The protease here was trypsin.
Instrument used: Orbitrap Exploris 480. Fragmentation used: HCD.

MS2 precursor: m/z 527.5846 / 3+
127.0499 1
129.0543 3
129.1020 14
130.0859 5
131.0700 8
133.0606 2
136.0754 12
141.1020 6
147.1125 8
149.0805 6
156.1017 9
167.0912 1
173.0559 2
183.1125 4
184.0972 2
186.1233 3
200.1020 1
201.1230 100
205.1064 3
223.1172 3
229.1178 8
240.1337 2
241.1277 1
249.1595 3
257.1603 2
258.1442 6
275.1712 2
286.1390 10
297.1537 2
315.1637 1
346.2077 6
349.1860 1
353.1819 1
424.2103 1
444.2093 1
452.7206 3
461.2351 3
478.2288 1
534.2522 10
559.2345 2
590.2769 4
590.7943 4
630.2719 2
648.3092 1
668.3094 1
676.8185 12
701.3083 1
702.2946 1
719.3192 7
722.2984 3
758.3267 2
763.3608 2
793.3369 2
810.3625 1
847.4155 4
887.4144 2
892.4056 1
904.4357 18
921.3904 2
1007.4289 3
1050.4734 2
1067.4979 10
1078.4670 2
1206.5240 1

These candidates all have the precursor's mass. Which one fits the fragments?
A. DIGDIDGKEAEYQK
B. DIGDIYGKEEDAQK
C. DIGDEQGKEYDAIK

It is B, DIGDIYGKEEDAQK. The b and y ion matches total 9 for A, 17 for B and 6 for C.

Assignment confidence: 99%
Peaks accounted for: y1 147.1125; y2 275.1712; y3 346.2077; y4 461.2351; y5 590.2769; y6 719.3192; y7 847.4155; y7^2+ 424.2103; y8 904.4357; y8^2+ 452.7206; y9 1067.4979; y9^2+ 534.2522; y10^2+ 590.7943; y11^2+ 648.3092; y12^2+ 676.8185; b2 229.1178; b3 286.1390; y1-H2O 129.1020; y1-NH3 130.0859; y2-H2O 257.1603; y4-NH3 444.2093; y6-H2O 701.3083; y6-NH3 702.2946; y8-NH3 887.4144; y9-NH3 1050.4734; y12-NH3^2+ 668.3094; a2 201.1230; a3 258.1442; internal GD 173.0559; internal GK 186.1233; internal AQ 200.1020; internal GKE-H2O 297.1537; internal GKE 315.1637; internal YGK 349.1860; internal YGKE 478.2288; Imm-Y 136.0754